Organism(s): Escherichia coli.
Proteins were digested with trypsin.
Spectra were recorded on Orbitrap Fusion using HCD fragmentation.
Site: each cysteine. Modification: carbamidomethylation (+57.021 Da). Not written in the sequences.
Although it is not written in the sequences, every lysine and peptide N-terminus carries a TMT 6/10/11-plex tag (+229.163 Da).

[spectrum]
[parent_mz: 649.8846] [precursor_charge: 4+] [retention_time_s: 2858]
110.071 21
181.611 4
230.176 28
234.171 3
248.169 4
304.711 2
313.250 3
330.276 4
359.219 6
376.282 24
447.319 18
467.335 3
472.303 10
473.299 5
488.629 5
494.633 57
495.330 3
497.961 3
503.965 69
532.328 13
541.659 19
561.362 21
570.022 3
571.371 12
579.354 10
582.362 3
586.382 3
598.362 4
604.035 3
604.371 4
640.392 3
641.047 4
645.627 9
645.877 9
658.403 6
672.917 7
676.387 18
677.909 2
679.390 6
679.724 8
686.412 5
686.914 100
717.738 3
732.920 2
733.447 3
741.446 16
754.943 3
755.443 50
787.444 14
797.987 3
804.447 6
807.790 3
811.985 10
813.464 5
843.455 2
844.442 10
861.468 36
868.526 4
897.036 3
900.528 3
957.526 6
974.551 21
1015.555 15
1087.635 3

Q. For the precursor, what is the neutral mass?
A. Take the m/z, subtract 1.00728, multiply what remains by 4, and you get 2595.509 Da.

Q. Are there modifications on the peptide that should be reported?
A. Nope.

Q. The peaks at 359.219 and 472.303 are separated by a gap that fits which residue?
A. The separation is 113.084, consistent with leucine or isoleucine (L/I) at residue mass 113.084.

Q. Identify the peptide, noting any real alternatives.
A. {"EIVSELDKHIIGQDNAK": "confident"}

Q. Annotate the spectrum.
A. imm H = 110.071 | b1+ = 359.219 | y1+ = 376.282 | y2+ = 447.319 | int KH-CO = 467.335 | b2+ = 472.303 | int DK = 473.299 | int KH = 495.330 | b9+++ = 503.965 | b10+++ = 541.659 | y3+ = 561.362 | b3+ = 571.371 | b11+++ = 579.354 | int LDK = 586.382 | b12+++ = 598.362 | y12+++ = 604.035 | y12+++ iso1 = 604.371 | b4-H2O+ = 640.392 | b13+++ = 641.047 | precursor-NH3++++ = 645.627 | precursor-NH3++++ iso1 = 645.877 | b4+ = 658.403 | y4+ = 676.387 | b8-H2O++ = 677.909 | b14+++ = 679.390 | b14+++ iso1 = 679.724 | b8++ = 686.914 | b9++ = 755.443 | b5+ = 787.444 | y5+ = 804.447 | b10++ = 811.985 | y6-H2O+ = 843.455 | y6-NH3+ = 844.442 | y6+ = 861.468 | b11++ = 868.526 | b12++ = 897.036 | b6+ = 900.528 | y7-NH3+ = 957.526 | y7+ = 974.551 | b7+ = 1015.555 | y8+ = 1087.635

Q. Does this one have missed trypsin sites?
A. 1 missed, following K8.